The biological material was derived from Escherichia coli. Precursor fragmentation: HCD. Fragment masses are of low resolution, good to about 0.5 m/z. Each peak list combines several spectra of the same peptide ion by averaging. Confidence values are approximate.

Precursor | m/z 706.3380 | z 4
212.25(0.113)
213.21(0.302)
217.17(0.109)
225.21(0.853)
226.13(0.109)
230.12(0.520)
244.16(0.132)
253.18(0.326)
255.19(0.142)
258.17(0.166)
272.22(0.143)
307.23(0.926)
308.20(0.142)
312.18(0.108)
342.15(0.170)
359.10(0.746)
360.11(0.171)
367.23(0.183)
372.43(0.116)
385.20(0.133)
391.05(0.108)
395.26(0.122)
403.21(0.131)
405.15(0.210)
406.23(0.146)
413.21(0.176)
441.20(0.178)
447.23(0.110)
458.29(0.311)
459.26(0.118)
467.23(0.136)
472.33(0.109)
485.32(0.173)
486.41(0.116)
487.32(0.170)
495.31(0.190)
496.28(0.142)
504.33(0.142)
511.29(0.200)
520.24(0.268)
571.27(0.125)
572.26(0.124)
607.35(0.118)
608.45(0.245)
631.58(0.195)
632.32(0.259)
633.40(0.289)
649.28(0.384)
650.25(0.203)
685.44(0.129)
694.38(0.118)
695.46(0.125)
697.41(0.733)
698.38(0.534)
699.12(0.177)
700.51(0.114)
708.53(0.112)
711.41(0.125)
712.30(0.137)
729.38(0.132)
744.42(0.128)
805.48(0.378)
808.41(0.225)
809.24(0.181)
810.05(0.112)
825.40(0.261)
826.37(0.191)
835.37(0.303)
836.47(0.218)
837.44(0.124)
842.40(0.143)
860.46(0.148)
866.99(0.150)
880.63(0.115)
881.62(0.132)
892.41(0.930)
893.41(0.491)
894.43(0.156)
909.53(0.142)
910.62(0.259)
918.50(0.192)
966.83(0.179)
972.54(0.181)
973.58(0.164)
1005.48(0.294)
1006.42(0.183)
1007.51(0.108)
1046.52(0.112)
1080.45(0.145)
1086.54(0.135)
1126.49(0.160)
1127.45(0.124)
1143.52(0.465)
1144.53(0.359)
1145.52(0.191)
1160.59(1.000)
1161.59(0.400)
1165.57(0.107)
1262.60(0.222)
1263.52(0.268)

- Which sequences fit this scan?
  IVGSQPLTYGQSITDPC(+57.02)LGWEDTER 99%

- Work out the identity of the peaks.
  * 213.21 = b2
* 405.15 = y3
* 485.32 = b5
* 520.24 = y4
* 649.28 = y5
* 650.25 = y5 13C
* 695.46 = b7
* 835.37 = y6
* 892.41 = y7
* 893.41 = y7 13C
* 909.53 = b17²⁺
* 1005.48 = y8
* 1006.42 = y8 13C
* 1165.57 = y9
* 1262.60 = y10